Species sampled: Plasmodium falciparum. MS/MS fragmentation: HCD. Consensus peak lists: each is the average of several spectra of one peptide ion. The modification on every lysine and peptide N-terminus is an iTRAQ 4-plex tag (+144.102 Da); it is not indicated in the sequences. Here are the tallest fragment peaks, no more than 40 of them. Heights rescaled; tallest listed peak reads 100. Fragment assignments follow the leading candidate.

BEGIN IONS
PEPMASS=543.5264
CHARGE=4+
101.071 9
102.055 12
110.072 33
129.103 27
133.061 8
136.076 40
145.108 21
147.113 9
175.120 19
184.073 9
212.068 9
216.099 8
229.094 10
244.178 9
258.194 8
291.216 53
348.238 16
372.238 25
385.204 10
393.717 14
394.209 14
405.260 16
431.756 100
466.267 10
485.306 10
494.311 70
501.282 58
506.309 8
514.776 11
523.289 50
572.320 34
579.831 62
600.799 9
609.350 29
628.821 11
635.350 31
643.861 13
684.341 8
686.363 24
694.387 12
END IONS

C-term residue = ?
Residue: arginine (R).

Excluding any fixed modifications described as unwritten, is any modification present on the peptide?
Yep: phosphorylation on S10.

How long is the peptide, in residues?
17 residues long.

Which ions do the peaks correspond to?
101.07 is imm(Q), 102.06 is imm(E), 110.07 is imm(H), 145.11 is cleaved tag, 175.12 is y(1), 216.10 is internal NT, 244.18 is b(1), 372.24 is b(2), 431.76 is y(7)^2, 466.27 is y(8)-98^2, 501.28 is b(3), 523.29 is y(9)-98^2, 572.32 is b(4), 579.83 is y(10)-98^2, 609.35 is y(5), 628.82 is y(10)^2, 643.86 is y(11)-98^2, 684.34 is y(11)-17^2, 686.36 is b(5), 694.39 is y(12)-98^2

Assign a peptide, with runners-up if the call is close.
VQEANTQLNS(+79.97)PRPVHTR
Estimated probability: 0.99

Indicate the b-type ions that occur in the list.
b1, b2, b3, b4 and b5.

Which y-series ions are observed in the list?
y1, y5, y7 and y10.

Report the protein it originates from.
Uncharacterized protein PF3D7_1205000 (PF3D7_1205000, Q8I5Z5), residues 447 to 463.